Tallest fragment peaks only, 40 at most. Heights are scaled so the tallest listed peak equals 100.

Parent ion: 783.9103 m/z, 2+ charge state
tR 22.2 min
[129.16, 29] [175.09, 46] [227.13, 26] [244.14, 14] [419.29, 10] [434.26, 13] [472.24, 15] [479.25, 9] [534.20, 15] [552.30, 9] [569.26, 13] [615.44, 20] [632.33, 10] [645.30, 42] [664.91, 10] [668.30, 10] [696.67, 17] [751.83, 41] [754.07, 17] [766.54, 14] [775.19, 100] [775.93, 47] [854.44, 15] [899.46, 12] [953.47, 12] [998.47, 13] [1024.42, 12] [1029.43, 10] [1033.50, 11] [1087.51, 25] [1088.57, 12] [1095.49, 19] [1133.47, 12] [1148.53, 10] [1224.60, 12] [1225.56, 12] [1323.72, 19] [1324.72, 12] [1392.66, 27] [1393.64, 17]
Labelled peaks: 175.09 [y1]; 227.13 [b2-NH3]; 244.14 [b2]; 472.24 [b4]; 552.30 [y4-NH3]; 569.26 [y4]; 632.33 [b11++]; 668.30 [y5]; 775.19 [precursor-H2O++]; 854.44 [y6]; 899.46 [b8]; 953.47 [y7]; 998.47 [b9]; 1024.42 [y8]; 1095.49 [y9]; 1224.60 [y10]; 1323.72 [y11]; 1324.72 [y11 M+1]; 1392.66 [b12]; 1393.64 [b12 M+1]
Call: SRVEAAVWVHQER
Match confidence: 0.99
PTMs: none | Calculated mass: 1565.8063 Da | Intensity explained: 52% | Bond coverage: 10 of 12 | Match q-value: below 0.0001 | Stretches of unproven order: S1-R2, H10-Q11

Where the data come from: Proteolysis: trypsin. The fragmentation method was HCD, and the measurements were made on Orbitrap Fusion. Fragment masses are of low resolution, good to about 0.5 m/z.